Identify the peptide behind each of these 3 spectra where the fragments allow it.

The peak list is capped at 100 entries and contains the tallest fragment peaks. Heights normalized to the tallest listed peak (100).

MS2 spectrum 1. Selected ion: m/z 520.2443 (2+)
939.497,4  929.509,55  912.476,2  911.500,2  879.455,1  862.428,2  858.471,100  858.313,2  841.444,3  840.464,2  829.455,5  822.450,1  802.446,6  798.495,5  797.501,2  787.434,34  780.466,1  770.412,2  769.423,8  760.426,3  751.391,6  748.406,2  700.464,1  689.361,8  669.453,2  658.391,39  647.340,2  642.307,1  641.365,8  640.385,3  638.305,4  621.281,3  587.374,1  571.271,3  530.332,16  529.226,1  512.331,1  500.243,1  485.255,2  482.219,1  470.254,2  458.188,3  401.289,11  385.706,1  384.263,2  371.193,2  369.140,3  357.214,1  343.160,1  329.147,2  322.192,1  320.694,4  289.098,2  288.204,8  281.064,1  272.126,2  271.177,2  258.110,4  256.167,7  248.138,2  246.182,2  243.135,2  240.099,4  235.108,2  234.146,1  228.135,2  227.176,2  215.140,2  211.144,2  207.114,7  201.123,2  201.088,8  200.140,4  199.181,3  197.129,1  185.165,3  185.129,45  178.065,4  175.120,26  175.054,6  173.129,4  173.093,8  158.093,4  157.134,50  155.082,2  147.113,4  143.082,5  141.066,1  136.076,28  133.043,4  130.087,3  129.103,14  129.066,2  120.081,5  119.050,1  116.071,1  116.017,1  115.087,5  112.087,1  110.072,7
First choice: C(cam)QLH(ox)YFR
How sure: 40%
Peaks accounted for:
175.12,y1
322.19,y2
485.26,y3
638.31,y4
751.39,y5
879.46,y6
289.10,b2
158.09,y1-NH3
621.28,y4-NH3
862.43,y6-NH3
133.04,a1
110.07,H immonium
112.09,R-NH3 immonium
120.08,F immonium
136.08,Y immonium

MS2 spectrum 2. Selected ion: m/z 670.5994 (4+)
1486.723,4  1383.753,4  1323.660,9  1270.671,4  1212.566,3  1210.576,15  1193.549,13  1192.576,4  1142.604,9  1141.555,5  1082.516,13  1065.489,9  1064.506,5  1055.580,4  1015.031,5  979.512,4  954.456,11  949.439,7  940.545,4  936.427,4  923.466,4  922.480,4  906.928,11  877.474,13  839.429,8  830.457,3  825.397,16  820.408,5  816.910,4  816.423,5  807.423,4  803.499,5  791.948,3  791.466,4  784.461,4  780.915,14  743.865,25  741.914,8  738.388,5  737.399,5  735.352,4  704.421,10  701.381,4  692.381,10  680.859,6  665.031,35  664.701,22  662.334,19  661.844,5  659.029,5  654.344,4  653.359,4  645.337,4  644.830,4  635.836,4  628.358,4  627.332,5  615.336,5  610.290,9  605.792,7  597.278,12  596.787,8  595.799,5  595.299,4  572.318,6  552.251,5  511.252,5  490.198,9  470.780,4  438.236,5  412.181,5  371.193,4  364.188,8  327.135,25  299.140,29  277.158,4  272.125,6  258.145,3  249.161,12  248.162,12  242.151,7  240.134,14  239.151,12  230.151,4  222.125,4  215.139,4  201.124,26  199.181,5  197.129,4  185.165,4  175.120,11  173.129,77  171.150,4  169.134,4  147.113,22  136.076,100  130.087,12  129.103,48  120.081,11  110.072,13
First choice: KN(deam)GNHVANSPVSIMVVQSEIGDARR
How sure: 70%
Lower-ranked matches: KNGN(deam)HVANSPVSIMVVQSEIGDARR [20%]
Peaks accounted for for the first candidate:
175.12,y1
615.34,y11^2
680.86,y12^2
737.40,y13^2
780.92,y14^2
830.46,y15^2
922.48,y17^2
979.51,y18^2
1015.03,y19^2
552.25,b5
923.47,b18-H2O^2
110.07,H immonium

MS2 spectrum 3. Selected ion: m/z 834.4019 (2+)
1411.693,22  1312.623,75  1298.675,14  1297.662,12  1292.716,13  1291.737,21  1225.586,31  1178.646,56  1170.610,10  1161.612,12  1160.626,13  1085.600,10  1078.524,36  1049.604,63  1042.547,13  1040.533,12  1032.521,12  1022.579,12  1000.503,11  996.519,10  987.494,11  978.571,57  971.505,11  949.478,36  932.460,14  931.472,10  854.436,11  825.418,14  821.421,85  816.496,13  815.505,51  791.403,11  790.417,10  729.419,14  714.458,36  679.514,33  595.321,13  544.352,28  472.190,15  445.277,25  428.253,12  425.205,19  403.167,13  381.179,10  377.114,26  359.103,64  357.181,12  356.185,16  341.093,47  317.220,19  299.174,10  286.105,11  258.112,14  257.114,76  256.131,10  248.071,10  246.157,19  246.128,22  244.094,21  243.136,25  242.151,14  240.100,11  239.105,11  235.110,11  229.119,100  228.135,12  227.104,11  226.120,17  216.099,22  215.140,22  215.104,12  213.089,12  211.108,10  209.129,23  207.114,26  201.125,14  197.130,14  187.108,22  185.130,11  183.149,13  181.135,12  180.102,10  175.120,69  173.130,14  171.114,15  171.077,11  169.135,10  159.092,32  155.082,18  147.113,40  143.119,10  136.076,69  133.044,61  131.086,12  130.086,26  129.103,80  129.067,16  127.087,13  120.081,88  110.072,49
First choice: (ac)-DVVSFEQPEFSVSR
How sure: 75%
Peaks accounted for:
175.12,y1
595.32,y5
821.42,y7
949.48,y8
1078.52,y9
1225.59,y10
1312.62,y11
1411.69,y12
257.11,b2
356.19,b3
931.47,y8-H2O
932.46,y8-NH3
239.11,b2-H2O
425.21,b4-H2O
229.12,a2
120.08,F immonium

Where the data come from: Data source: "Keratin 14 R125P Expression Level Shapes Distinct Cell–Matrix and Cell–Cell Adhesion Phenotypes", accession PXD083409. The sample derives from Homo sapiens. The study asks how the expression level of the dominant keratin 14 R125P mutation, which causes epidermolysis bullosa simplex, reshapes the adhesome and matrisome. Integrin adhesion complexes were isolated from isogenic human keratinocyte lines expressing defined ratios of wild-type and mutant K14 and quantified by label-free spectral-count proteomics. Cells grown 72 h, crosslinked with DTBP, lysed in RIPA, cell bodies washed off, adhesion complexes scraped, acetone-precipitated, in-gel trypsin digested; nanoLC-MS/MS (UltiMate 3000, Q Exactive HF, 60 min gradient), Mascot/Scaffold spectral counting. Sample details: material: integrin adhesion complexes from keratinocytes; time: 72 h culture; extract: DTBP-crosslinked integrin adhesion complex isolation, in-gel trypsin digestion. The protease used was trypsin. Spectra from Q Exactive HF.